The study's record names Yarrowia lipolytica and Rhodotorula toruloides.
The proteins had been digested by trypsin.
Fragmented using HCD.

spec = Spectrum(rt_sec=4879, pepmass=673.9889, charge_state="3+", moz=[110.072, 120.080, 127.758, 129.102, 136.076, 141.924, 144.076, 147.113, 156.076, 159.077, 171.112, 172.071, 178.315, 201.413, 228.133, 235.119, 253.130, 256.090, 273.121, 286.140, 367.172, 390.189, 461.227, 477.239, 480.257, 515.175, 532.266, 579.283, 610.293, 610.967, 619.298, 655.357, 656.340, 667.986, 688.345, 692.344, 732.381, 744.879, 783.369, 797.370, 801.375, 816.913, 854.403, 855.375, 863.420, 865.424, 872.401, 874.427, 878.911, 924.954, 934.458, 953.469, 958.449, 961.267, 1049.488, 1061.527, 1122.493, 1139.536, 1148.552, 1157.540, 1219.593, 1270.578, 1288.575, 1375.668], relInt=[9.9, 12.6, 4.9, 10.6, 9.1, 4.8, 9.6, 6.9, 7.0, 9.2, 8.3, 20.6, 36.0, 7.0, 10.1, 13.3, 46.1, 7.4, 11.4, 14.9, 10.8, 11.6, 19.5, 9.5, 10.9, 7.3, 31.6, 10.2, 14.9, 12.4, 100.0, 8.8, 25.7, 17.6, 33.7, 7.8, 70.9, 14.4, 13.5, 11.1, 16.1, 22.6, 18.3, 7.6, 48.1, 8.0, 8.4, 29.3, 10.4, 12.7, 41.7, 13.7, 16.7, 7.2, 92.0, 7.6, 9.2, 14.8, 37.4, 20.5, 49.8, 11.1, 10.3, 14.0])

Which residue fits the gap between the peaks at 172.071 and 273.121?
The step is 101.050; threonine (T) has residue mass 101.048 and matches it.

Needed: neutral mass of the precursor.
Multiplying (m/z − 1.00728) by 3 gives a neutral mass of 2018.945 Da.

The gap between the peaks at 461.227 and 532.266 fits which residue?
A gap of 71.039 fits alanine (A), residue mass 71.037.

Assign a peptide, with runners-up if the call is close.
NGTDGSLGVAVDAMLSAAHPH
Conf.: firm

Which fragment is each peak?
- 156.076: y1
- 253.130: y2
- 390.189: y3
- 461.227: y4
- 532.266: y5
- 619.298: y6
- 732.381: y7
- 863.420: y8
- 934.458: y9
- 1049.488: y10
- 1148.552: y11
- 1219.593: y12
- 610.293: y12++
- 1375.668: y14
- 688.345: y14++
- 744.879: y15++
- 816.913: y17++
- 874.427: y18++
- 924.954: y19++
- 953.469: y20++
- 172.071: b2
- 273.121: b3
- 801.375: b9
- 872.401: b10
- 1157.540: b13
- 1288.575: b14
- 235.119: y2-H2O
- 865.424: y18-H2O++
- 256.090: b3-NH3
- 515.175: b6-NH3
- 783.369: b9-H2O
- 854.403: b10-H2O
- 855.375: b10-NH3
- 1139.536: b13-H2O
- 1270.578: b14-H2O
- 144.076: a2
- 667.986: precursor-H2O+++
- 159.077: GT internal
- 171.112: LG internal
- 228.133: GVA internal
- 286.140: AVD internal
- 367.172: SAAH internal
- 110.072: Imm-H

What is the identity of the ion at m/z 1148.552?
The peak at m/z 1148.552 belongs to y11, i.e. the last 11 residues (VDAMLSAAHPH), charge 1+.

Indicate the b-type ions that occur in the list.
b2, b3, b9, b10, b13 and b14.

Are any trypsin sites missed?
Missed sites: 0.

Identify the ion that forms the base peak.
m/z: 619.298 | Ion: y6 | Description: the last 6 residues (SAAHPH), charge 1+